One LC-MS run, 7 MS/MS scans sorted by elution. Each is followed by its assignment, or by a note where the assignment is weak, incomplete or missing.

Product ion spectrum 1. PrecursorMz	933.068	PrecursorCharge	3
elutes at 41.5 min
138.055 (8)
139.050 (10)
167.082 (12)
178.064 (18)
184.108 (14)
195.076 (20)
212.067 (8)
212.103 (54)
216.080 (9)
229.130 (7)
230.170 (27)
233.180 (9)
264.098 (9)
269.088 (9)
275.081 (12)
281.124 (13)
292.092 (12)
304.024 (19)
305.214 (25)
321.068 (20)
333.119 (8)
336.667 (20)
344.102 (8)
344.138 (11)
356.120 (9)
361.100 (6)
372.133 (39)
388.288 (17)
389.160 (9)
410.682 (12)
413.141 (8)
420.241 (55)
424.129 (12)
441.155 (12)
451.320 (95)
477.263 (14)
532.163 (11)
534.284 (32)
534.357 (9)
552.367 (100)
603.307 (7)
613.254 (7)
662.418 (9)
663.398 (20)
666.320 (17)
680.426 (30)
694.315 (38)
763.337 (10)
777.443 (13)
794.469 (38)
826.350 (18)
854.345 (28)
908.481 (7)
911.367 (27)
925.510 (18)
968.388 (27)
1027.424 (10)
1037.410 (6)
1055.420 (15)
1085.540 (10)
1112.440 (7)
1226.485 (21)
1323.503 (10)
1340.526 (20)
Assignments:
m/z 451.320: y1
m/z 552.367: y2
m/z 680.426: y3
m/z 794.469: y4
m/z 925.510: y5
m/z 1085.540: y6
m/z 420.241: b1
m/z 477.263: b2
m/z 534.284: b3
m/z 694.315: b4
m/z 854.345: b5
m/z 911.367: b6
m/z 968.388: b7
m/z 1055.420: b8
m/z 1112.440: b9
m/z 1226.485: b10
m/z 1340.526: b11
m/z 534.357: y2-H2O
m/z 662.418: y3-H2O
m/z 663.398: y3-NH3
m/z 777.443: y4-NH3
m/z 908.481: y5-NH3
m/z 1037.410: b8-H2O
m/z 1323.503: b11-NH3
m/z 666.320: a4
m/z 826.350: a5
m/z 1027.424: a8
m/z 184.108: internal NP-CO
m/z 212.103: internal NP
m/z 275.081: internal NC(cam)
m/z 321.068: internal C(cam)C(cam)
m/z 372.133: internal PNC(cam)
m/z 532.163: internal PNC(cam)C(cam)
m/z 305.214: intact tag
Top hit: (tmtpro)-DGGC(cam)C(cam)GGSGNNPNC(cam)C(cam)MNQTK(tmtpro) via the M+1 peak
Estimated probability: 99%
Monoisotopic mass: 2795.1799 Da | Backbone bonds with an ion: 17 of 19 | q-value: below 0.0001 | Taxon: Rattus norvegicus

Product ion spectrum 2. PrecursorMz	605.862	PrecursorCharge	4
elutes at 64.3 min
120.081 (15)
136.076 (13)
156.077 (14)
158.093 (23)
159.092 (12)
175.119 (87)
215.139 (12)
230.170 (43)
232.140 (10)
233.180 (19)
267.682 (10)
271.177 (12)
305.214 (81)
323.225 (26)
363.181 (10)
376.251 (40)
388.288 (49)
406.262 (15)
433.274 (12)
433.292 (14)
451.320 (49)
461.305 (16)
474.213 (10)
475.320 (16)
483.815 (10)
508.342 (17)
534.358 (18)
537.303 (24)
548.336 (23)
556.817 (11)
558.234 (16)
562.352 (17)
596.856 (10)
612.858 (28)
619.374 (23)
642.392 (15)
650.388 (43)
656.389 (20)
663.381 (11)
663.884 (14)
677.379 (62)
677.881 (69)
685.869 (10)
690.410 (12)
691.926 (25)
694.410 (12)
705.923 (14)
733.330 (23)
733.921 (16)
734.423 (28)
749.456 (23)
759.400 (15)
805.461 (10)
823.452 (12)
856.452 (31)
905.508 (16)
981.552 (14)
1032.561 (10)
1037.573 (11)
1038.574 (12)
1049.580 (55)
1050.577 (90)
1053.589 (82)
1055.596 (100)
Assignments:
m/z 451.320: y1
m/z 433.274: b1
m/z 433.292: b2 2+
m/z 483.815: b3 2+
m/z 548.336: b4 2+
m/z 612.858: b5 2+
m/z 677.379: b6 2+
m/z 733.921: b7 2+
m/z 534.358: y2-CH4SO
m/z 694.410: y3-NH3
m/z 823.452: y4-NH3
m/z 305.214: intact tag
m/z 677.881: b6 2+ M+1
m/z 734.423: b7 2+ M+1
Top hit: (tmtpro)-QK(tmtpro)TEEELLEIM(ox)K(tmtpro) via the M+1 peak
Estimated probability: 65%

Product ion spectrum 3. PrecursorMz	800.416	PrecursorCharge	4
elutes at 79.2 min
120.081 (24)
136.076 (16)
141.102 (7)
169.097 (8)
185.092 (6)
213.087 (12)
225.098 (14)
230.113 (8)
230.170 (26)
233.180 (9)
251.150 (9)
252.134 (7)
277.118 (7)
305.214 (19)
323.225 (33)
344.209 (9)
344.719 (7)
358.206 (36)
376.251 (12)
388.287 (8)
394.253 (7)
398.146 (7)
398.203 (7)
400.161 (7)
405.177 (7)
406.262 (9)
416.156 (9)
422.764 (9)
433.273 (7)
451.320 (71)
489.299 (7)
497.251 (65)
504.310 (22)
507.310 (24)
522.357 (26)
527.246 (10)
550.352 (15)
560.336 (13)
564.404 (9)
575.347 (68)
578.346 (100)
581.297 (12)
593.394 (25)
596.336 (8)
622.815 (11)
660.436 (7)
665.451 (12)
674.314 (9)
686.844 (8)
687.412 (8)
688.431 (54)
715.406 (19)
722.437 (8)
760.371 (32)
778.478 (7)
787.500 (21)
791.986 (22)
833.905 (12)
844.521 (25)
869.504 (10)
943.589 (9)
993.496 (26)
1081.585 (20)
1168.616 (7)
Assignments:
m/z 451.320: y1
m/z 522.357: y2
m/z 593.394: y3
m/z 722.437: y4
m/z 869.504: y5
m/z 1081.585: y7
m/z 1168.616: y8
m/z 406.262: b1
m/z 507.310: b2
m/z 578.346: b3
m/z 715.406: b4
m/z 358.206: b4 2+
m/z 993.496: b6
m/z 497.251: b6 2+
m/z 581.297: b8 2+
m/z 760.371: b11 2+
m/z 833.905: b12 2+
m/z 489.299: b2-H2O
m/z 560.336: b3-H2O
m/z 622.815: b9-H2O 2+
m/z 686.844: b10-H2O 2+
m/z 550.352: a3
m/z 687.412: a4
m/z 141.102: internal PA-CO
m/z 169.097: internal PA
m/z 185.092: internal SP
m/z 213.087: internal DP
m/z 225.098: internal HS
m/z 230.113: internal TQ
m/z 251.150: internal LH
m/z 277.118: internal EF
m/z 398.203: internal PATQ
m/z 405.177: internal QEF
m/z 416.156: internal HYD
m/z 527.246: internal PATQE
m/z 674.314: internal PATQEF
m/z 120.081: F immonium
m/z 136.076: Y immonium
m/z 305.214: intact tag
Top hit: (tmtpro)-TTAHYDPATQEFILHSPDFEAAK(tmtpro) via the M+1 peak
Estimated probability: 99%
Monoisotopic mass: 3196.6326 Da | Backbone bonds with an ion: 15 of 22 | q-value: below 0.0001 | Taxon: Rattus norvegicus

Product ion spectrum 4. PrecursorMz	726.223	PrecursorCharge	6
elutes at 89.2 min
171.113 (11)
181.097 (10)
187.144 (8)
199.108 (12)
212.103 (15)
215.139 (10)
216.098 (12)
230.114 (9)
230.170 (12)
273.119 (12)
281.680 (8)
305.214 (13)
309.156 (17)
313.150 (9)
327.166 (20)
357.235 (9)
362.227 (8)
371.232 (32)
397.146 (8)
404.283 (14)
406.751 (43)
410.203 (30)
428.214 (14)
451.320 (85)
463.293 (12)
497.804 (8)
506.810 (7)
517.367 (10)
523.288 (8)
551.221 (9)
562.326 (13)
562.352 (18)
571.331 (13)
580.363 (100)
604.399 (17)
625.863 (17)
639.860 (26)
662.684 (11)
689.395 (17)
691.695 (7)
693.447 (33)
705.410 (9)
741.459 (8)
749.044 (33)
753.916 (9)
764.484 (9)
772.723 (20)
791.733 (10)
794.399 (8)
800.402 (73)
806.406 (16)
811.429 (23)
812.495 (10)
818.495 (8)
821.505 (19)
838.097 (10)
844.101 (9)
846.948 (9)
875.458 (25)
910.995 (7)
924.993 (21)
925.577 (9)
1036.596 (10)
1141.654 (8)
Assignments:
m/z 451.320: y1
m/z 580.363: y2
m/z 693.447: y3
m/z 764.484: y4
m/z 821.505: y5
m/z 1036.596: y7
m/z 625.863: y9 2+
m/z 404.283: b1
m/z 517.367: b2
m/z 604.399: b3
m/z 741.459: b4
m/z 371.232: b4 2+
m/z 812.495: b5
m/z 406.751: b5 2+
m/z 925.577: b6
m/z 463.293: b6 2+
m/z 506.810: b7 2+
m/z 1141.654: b8
m/z 571.331: b8 2+
m/z 639.860: b9 2+
m/z 689.395: b10 2+
m/z 753.916: b11 2+
m/z 811.429: b12 2+
m/z 846.948: b13 2+
m/z 875.458: b14 2+
m/z 924.993: b15 2+
m/z 662.684: b16 3+
m/z 691.695: b17 3+
m/z 749.044: b19 3+
m/z 772.723: b20 3+
m/z 806.406: b21 3+
m/z 844.101: b22 3+
m/z 562.352: y2-H2O
m/z 281.680: y2-H2O 2+
m/z 362.227: b4-H2O 2+
m/z 497.804: b7-H2O 2+
m/z 562.326: b8-H2O 2+
m/z 171.113: internal PT-CO
m/z 181.097: internal PT-H2O
m/z 187.144: internal TL-CO
m/z 199.108: internal PT
m/z 212.103: internal TQ-H2O
m/z 215.139: internal TL
m/z 216.098: internal SQ
m/z 230.114: internal TQ
m/z 273.119: internal SQG
m/z 309.156: internal PTQ-H2O
m/z 327.166: internal PTQ
m/z 397.146: internal HSGD
m/z 428.214: internal PTQT
m/z 305.214: intact tag
Top hit: (tmtpro)-VISHAISEHVEDAGVHSGDATLMLPTQTISQGAIEK(tmtpro) via the M+2 peak
Estimated probability: 99%
Monoisotopic mass: 4349.2822 Da | Backbone bonds with an ion: 28 of 35 | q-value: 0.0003 | Taxon: Rattus norvegicus

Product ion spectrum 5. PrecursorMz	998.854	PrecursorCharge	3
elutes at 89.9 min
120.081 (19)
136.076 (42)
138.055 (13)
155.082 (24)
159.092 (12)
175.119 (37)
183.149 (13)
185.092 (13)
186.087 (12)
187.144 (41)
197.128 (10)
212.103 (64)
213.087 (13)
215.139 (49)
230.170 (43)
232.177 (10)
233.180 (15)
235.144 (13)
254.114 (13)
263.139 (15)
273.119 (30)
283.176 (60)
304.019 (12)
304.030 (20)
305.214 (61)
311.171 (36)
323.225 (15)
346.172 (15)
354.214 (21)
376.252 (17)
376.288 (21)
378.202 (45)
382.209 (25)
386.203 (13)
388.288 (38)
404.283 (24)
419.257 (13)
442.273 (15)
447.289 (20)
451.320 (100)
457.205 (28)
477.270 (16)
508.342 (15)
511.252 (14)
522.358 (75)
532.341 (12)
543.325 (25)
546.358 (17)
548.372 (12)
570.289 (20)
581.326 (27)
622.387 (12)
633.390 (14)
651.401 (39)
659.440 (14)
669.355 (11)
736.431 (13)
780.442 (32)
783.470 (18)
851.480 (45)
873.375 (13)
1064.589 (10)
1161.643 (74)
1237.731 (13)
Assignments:
m/z 451.320: y1
m/z 522.358: y2
m/z 651.401: y3
m/z 780.442: y4
m/z 851.480: y5
m/z 1064.589: y8
m/z 1161.643: y9
m/z 581.326: y9 2+
m/z 215.139: b2
m/z 378.202: b3
m/z 477.270: b4
m/z 633.390: y3-H2O
m/z 382.209: y4-NH3 2+
m/z 197.128: b2-H2O
m/z 187.144: a2
m/z 212.103: internal PGG
m/z 273.119: internal SGQ
m/z 311.171: internal VPGG
m/z 386.203: internal SGQI
m/z 457.205: internal PSSGQ
m/z 511.252: internal PGGVAE
m/z 570.289: internal PSSGQL
m/z 136.076: Y immonium
m/z 305.214: intact tag
Top hit: TIYVSGQIGMDPSSGQLVPGGVAEEAK(tmtpro)
Estimated probability: 90%
Monoisotopic mass: 2993.5340 Da | Backbone bonds with an ion: 10 of 26 | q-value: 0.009

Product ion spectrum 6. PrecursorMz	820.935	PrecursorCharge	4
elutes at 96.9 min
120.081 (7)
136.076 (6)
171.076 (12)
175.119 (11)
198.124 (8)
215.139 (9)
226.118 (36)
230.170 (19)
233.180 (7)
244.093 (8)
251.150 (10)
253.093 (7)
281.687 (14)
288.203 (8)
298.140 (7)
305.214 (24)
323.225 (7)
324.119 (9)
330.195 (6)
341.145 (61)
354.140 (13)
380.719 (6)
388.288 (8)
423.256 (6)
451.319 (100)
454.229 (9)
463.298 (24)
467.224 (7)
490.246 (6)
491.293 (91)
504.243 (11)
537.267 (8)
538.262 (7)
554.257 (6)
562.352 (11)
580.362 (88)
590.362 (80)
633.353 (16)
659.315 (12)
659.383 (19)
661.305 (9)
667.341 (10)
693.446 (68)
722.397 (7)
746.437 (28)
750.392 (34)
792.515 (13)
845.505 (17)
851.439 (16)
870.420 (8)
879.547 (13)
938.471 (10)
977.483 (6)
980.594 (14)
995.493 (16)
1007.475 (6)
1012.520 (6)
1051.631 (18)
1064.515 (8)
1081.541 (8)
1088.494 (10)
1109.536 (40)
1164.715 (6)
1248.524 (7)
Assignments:
m/z 451.319: y1
m/z 580.362: y2
m/z 693.446: y3
m/z 792.515: y4
m/z 879.547: y5
m/z 980.594: y6
m/z 1051.631: y7
m/z 1164.715: y8
m/z 491.293: b1
m/z 590.362: b2
m/z 750.392: b3
m/z 851.439: b4
m/z 938.471: b5
m/z 995.493: b6
m/z 1109.536: b7
m/z 562.352: y2-H2O
m/z 977.483: b6-H2O
m/z 463.298: a1
m/z 722.397: a3
m/z 1081.541: a7
m/z 198.124: internal PQ-CO
m/z 215.139: internal LT
m/z 226.118: internal PQ
m/z 244.093: internal QD
m/z 251.150: internal HL
m/z 253.093: internal DH
m/z 341.145: internal PQD
m/z 354.140: internal TDH
m/z 454.229: internal PQDL
m/z 467.224: internal TDHL
m/z 305.214: intact tag
Top hit: (tmtpro)-WVC(cam)TSGNPQDLTVTDHLATSVLEK(tmtpro) via the M+1 peak
Estimated probability: 99%
Monoisotopic mass: 3278.7102 Da | Backbone bonds with an ion: 15 of 23 | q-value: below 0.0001 | Taxon: Rattus norvegicus

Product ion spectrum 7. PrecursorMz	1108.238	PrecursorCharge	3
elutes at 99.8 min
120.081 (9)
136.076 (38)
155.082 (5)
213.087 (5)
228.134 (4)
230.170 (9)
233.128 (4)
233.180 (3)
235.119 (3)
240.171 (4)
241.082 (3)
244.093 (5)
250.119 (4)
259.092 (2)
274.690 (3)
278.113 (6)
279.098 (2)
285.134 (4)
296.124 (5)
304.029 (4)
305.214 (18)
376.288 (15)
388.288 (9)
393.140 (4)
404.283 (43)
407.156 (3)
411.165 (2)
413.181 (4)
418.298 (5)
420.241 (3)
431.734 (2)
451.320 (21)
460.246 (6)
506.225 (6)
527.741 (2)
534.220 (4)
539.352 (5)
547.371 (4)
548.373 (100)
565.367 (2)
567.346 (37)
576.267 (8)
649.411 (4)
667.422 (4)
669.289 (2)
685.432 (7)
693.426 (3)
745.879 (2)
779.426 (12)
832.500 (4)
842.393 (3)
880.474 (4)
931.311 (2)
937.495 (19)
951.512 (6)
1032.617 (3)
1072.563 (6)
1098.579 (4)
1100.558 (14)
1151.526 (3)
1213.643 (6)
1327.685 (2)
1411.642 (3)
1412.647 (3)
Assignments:
m/z 451.320: y1
m/z 548.373: y2
m/z 274.690: y2 2+
m/z 685.432: y3
m/z 832.500: y4
m/z 1032.617: y6
m/z 404.283: b1
m/z 567.346: b2
m/z 779.426: b4
m/z 880.474: b5
m/z 937.495: b6
m/z 1100.558: b7
m/z 1213.643: b8
m/z 1327.685: b9
m/z 667.422: y3-H2O
m/z 376.288: a1
m/z 539.352: a2
m/z 1072.563: a7
m/z 213.087: internal PD
m/z 228.134: internal IN
m/z 235.119: internal HP
m/z 241.082: internal EE-H2O
m/z 244.093: internal DQ
m/z 250.119: internal NY-CO
m/z 259.092: internal EE
m/z 278.113: internal NY
m/z 279.098: internal YD
m/z 285.134: internal FH
m/z 393.140: internal NYD
m/z 407.156: internal YDQ
m/z 506.225: internal INYD
m/z 534.220: internal PDTGY
m/z 120.081: F immonium
m/z 136.076: Y immonium
m/z 305.214: intact tag
Top hit: (tmtpro)-VYPDTGYINYDQLEENASLFHPK(tmtpro) via the M+1 peak
Estimated probability: 98%
Monoisotopic mass: 3320.6851 Da | Backbone bonds with an ion: 13 of 22 | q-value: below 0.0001 | Taxon: Rattus norvegicus

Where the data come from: The biological source of the sample is Rattus norvegicus. Tissue lysed in RIPA buffer with inhibitors; SP3 digestion with trypsin; TMTpro 16-plex labelling; two fractions; nano-LC (UltiMate 3000, NanoMate ESI) on Q Exactive HF, top-15 data-dependent acquisition. Sample conditions: strain: Wistar (RjHan:WI), male; material: liver; fraction: 2. Proteolysis was carried out with trypsin. Measured on Q Exactive HF (HCD).